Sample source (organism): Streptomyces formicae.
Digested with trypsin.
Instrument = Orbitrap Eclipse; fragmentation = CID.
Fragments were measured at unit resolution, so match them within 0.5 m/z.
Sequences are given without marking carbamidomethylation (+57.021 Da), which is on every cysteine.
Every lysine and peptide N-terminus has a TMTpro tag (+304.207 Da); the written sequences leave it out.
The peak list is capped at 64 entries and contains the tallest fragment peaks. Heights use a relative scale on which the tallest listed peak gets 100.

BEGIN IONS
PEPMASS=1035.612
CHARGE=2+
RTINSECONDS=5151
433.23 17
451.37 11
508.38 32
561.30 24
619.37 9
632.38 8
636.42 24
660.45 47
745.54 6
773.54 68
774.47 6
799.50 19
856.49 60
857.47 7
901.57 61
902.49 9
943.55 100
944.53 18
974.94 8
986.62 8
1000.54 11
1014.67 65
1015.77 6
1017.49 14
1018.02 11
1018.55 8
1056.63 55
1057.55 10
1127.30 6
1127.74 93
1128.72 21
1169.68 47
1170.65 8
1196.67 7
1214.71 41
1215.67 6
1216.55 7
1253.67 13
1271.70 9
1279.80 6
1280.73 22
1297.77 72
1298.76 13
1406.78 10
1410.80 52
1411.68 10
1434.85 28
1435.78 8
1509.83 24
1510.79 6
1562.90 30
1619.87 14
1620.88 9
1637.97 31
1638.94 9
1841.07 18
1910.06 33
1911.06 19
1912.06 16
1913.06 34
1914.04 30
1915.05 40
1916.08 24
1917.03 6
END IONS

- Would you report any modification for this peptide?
  No modification to report.

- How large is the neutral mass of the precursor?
  2069.209 Da, which is the difference m/z − 1.00728 multiplied by 2.

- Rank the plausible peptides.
  QQVIQLLSGYQGK, near certain, 99%

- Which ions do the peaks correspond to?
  [(943.55, "y6"), (1127.74, "b7"), (1297.77, "y9"), (773.54, "b4"), (1014.67, "b6"), (901.57, "b5"), (856.49, "y5"), (1056.63, "y7"), (1410.80, "y10"), (660.45, "b3"), (1169.68, "y8"), (1214.71, "b8"), (508.38, "y2"), (1637.97, "y12"), (1562.90, "b11"), (1434.85, "b10"), (1509.83, "y11"), (636.42, "y3"), (561.30, "b2"), (1280.73, "y9-NH3"), (1128.72, "b7 M+1"), (799.50, "y4"), (944.53, "y6 M+1"), (433.23, "b1"), (1619.87, "b12"), (1298.76, "y9 M+1"), (451.37, "y1"), (1411.68, "y10 M+1"), (1057.55, "y7 M+1"), (1620.88, "b12 M+1"), (1271.70, "b9"), (902.49, "b5 M+1"), (619.37, "y3-NH3"), (1638.94, "y12 M+1"), (632.38, "a3"), (1435.78, "b10 M+1"), (986.62, "a6"), (1170.65, "y8 M+1"), (1196.67, "b8-H2O"), (857.47, "y5 M+1"), (1215.67, "b8 M+1"), (1015.77, "b6 M+1"), (1279.80, "y9-H2O"), (774.47, "b4 M+1"), (745.54, "a4"), (1510.79, "y11 M+1")]